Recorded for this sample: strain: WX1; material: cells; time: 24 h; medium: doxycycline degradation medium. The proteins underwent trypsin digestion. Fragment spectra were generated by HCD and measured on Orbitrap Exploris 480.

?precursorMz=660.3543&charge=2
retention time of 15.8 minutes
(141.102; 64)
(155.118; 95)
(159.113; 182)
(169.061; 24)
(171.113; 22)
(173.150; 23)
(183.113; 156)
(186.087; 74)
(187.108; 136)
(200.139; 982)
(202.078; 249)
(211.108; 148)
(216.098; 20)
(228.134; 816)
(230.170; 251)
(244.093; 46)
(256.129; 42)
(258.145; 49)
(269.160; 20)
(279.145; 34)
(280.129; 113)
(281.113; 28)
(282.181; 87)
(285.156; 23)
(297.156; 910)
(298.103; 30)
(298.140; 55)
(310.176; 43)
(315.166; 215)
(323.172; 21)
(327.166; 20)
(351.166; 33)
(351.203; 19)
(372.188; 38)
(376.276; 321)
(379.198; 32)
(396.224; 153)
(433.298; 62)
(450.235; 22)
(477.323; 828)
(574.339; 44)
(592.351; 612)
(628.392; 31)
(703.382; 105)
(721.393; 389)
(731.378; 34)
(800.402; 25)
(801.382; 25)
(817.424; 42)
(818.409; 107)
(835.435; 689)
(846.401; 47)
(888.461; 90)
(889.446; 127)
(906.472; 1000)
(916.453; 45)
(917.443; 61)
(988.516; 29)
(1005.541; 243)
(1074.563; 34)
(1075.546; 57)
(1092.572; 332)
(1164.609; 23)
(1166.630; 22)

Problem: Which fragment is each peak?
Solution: 376.276: y1; 477.323: y2; 592.351: y3; 721.393: y4; 835.435: y5; 906.472: y6; 1005.541: y7; 1092.572: y8; 228.134: b2; 315.166: b3; 574.339: y3-18; 703.382: y4-18; 817.424: y5-18; 818.409: y5-17; 888.461: y6-18; 889.446: y6-17; 988.516: y7-17; 1074.563: y8-18; 1075.546: y8-17; 211.108: b2-17; 297.156: b3-18; 298.140: b3-17; 396.224: b4-18; 200.139: a2; 159.113: int. SV-28; 171.113: int. VA; 186.087: int. AN; 187.108: int. SV; 216.098: int. NE-28; 244.093: int. NE; 258.145: int. SVA; 285.156: int. VAN; 372.188: int. SVAN; 230.170: tag ion

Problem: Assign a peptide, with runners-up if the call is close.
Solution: NLSVANEDTK(tmt)
ID confidence: firm, 99%
Close rivals: -

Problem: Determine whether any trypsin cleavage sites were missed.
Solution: No missed sites.

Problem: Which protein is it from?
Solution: Electron transfer flavoprotein subunit alpha/FixB family protein (EG352_04240, A0A1Z3W113, Chryseobacterium indologenes), residues 170 to 179 (other genes whose proteins hold it: 3).

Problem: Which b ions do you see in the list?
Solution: b2 and b3.